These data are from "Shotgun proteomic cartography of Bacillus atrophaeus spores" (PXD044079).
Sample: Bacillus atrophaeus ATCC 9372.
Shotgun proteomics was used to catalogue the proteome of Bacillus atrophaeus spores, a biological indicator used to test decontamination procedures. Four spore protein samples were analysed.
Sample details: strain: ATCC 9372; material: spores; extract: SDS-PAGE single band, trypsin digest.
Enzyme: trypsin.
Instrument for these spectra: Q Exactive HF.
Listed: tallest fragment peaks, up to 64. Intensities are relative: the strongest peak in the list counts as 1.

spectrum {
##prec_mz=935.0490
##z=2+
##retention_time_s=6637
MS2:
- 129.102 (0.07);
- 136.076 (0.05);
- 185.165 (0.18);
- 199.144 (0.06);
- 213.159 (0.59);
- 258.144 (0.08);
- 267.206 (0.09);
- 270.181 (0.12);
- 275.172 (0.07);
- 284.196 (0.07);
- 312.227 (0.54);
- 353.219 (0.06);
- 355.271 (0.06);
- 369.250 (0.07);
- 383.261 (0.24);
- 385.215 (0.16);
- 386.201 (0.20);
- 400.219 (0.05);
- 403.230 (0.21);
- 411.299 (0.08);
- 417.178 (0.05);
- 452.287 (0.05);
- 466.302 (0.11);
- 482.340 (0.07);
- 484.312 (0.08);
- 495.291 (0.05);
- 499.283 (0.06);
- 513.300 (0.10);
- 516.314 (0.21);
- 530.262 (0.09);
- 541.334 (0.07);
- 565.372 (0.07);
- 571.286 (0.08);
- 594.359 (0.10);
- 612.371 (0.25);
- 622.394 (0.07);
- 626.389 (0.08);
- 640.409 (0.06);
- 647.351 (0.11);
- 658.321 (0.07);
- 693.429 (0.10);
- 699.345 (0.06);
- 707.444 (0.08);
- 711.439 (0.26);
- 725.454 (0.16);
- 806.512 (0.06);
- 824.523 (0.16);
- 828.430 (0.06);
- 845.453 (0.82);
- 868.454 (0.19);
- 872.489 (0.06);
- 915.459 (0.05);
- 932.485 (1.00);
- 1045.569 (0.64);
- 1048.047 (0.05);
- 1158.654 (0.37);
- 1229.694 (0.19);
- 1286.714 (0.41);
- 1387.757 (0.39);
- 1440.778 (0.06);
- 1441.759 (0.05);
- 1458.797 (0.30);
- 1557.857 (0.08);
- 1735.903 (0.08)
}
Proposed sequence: VLVVATGALLSPTMIQQK
Confidence: 99%
Mods: none
Chemical formula: C84H149N21O24S
Share of listed intensity explained: 75%
Neutral mass: 1868.083 Da
Stretches of unproven order: V1-L2, P12-T13, Q17-K18
What each peak is:
275.172 y2 +QK
403.230 y3 +Q
516.314 y4 +I
647.351 y5 +M
845.453 y7 +PT
932.485 y8 +S
1045.569 y9 +L
1158.654 y10 +L
1229.694 y11 +A
1286.714 y12 +G
1387.757 y13 +T
1458.797 y14 +A
1557.857 y15 +V
213.159 b2 +VL
312.227 b3 +V
411.299 b4 +V
711.439 b8
824.523 b9 +L
129.102 y1-H2O
258.144 y2-NH3
386.201 y3-NH3
499.283 y4-NH3
828.430 y7-NH3
915.459 y8-NH3
1440.778 y14-H2O
1441.759 y14-NH3
565.372 b6-H2O
622.394 b7-H2O
693.429 b8-H2O
806.512 b9-H2O
185.165 a2
199.144 internal VV
270.181 internal VVA
417.178 internal SPTM
571.286 internal PTMIQ
699.345 internal PTMIQQ